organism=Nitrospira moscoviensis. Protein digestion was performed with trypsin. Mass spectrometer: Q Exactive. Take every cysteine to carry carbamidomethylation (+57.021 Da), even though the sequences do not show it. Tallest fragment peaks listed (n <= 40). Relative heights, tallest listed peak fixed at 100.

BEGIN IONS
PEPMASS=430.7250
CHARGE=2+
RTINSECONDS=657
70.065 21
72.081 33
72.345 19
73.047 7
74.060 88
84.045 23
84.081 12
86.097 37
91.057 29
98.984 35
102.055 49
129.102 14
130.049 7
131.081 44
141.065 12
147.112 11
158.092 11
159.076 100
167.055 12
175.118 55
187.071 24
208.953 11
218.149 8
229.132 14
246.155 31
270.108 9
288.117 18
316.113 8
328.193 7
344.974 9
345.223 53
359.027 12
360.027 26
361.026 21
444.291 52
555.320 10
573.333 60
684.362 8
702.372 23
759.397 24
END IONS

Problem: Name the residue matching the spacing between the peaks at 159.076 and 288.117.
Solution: Observed difference: 129.041. Matching residue: glutamate (E). Residue mass: 129.043.

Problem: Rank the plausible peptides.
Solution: TGEEVVAR (confidence 0.99)

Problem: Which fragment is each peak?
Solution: 72.081 -> imm. V, 74.060 -> a1, 84.045 -> imm. E-H2O, 102.055 -> imm. E, 131.081 -> a2, 141.065 -> b2-H2O, 158.092 -> y1-NH3, 159.076 -> b2, 175.118 -> y1, 187.071 -> GE internal, 246.155 -> y2, 270.108 -> b3-H2O, 288.117 -> b3, 316.113 -> GEE internal, 328.193 -> y3-NH3, 345.223 -> y3, 444.291 -> y4, 555.320 -> y5-H2O, 573.333 -> y5, 684.362 -> y6-H2O, 702.372 -> y6, 759.397 -> y7